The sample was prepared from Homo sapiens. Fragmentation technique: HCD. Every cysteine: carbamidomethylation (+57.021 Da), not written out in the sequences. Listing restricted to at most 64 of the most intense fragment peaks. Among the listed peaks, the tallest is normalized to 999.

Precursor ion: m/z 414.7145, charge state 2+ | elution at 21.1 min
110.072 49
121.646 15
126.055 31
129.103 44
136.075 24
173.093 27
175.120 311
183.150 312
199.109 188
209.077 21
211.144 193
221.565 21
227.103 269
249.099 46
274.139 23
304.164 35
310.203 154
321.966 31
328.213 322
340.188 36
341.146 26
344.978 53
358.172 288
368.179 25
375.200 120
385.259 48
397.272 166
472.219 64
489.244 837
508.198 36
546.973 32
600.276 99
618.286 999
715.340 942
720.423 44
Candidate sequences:
1. LPENAER, 99%
Modifications: none
Precursor mass error: +0.9 ppm
Bonds covered: 6 of 6
Labelled peaks: 175.120 y1+, 183.150 a2+, 199.109 internal PE-CO, 211.144 b2+, 227.103 internal PE, 304.164 y2+, 340.188 b3+, 341.146 internal PEN, 358.172 y6++, 375.200 y3+, 472.219 y4-NH3+, 489.244 y4+, 600.276 y5-H2O+, 618.286 y5+, 715.340 y6+